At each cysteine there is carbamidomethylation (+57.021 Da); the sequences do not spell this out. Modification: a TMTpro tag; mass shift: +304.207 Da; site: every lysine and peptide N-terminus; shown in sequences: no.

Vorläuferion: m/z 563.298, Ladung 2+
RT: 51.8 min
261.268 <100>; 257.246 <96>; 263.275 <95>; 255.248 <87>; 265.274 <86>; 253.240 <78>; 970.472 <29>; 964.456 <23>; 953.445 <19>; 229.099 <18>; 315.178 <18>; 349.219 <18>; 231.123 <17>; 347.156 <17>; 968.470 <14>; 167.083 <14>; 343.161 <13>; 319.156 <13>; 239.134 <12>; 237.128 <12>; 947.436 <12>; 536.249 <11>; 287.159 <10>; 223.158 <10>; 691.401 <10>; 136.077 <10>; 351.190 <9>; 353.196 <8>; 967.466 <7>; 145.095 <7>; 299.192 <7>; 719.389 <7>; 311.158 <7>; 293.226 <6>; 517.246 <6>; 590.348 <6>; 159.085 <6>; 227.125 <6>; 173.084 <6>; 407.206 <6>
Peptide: GVEEMTR
Estimated confidence: 80%
Matched peaks: y3 (407.206), y4 (536.249), b3 (590.348), b4 (719.389)

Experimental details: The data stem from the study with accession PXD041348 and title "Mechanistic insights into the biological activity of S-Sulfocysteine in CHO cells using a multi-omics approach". The sample under study is from Cricetulus griseus. Experimental condition: run type: fraction series; strain: CHO-K1 GS; material: cells; extract: tryptic peptides, high pH reversed-phase fraction; fraction: fraction 1. Enzymatic digestion was performed using trypsin. Spectra from timsTOF Pro.